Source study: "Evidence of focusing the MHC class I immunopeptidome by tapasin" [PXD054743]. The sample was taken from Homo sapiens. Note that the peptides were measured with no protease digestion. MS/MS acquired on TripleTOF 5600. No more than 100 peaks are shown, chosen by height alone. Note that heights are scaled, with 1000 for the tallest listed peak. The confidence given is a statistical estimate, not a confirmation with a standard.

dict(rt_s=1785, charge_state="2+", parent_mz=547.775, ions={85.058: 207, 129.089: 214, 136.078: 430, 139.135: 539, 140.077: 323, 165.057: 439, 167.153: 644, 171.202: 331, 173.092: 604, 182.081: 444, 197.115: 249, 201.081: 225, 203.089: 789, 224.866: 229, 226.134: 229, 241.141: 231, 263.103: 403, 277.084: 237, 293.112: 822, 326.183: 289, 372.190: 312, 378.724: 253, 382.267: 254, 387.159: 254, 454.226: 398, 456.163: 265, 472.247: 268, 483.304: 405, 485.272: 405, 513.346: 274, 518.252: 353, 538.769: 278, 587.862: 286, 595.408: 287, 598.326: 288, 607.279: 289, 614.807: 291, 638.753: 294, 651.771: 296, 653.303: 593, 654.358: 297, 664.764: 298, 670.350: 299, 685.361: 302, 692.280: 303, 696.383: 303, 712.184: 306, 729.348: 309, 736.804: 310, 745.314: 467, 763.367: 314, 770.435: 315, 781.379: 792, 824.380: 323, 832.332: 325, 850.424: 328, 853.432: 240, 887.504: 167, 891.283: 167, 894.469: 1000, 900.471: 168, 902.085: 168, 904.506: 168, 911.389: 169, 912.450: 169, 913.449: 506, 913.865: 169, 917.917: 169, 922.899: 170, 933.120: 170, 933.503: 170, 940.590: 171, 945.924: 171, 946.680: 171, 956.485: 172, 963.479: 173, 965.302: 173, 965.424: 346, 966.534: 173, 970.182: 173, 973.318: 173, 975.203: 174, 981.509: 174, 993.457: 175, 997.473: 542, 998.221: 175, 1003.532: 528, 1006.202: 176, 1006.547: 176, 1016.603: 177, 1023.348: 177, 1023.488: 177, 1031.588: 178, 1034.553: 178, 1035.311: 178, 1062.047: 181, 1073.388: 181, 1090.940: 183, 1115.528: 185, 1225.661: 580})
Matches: {"AEIQKDVEY": "99%"}
Modifications: none
Formula: C48H75N11O18
Monoisotopic mass: 1093.5292 Da
Intensity explained: 23%
Backbone bonds with an ion: 6 of 8
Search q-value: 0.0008
Protein match: Vacuolar protein sorting-associated protein 37A (VPS37A, Q8NEZ2)
Organism: Homo sapiens
Observed mass: 1093.535 Da
Order taken from the database: K5-D6, V7-E8
Annotation: 182.08 [y1 +Y]; 653.30 [y5]; 781.38 [y6 +Q]; 894.47 [y7 +I]; 1023.49 [y8 +E]; 685.36 [b6]; 913.45 [b8 +VE]; 293.11 [y2-18]; 763.37 [y6-18]; 173.09 [a2]; 538.77 [prec-18(2+)]; 372.19 [internal QKD]; 485.27 [internal IQKD]; 136.08 [imm. Y]